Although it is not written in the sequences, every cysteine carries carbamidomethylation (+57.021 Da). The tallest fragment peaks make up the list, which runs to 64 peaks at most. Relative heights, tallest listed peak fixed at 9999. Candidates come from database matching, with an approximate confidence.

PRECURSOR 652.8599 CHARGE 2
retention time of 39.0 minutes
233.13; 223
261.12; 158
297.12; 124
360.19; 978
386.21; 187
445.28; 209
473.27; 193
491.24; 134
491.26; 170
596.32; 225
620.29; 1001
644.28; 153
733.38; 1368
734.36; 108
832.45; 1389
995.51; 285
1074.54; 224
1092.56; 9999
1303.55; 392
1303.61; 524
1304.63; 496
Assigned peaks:
y4: 491.26
y5: 620.29
y6: 733.38
y7: 832.45
y8: 995.51
y9: 1092.56
y10(2+): 596.32
b4: 473.27
y9-H2O: 1074.54
a4: 445.28
Suggested sequence: LVPYVIEQTSR (confidence 0.99)
PTMs: none; Calculated mass: 1303.7136 Da; Mass error: -6.4 ppm; Explained intensity: 81%; Bonds covered: 7 of 10; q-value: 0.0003; Neutral mass: 1303.705 Da; Stretches of unproven order: Q8-R11

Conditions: Enzyme: trypsin.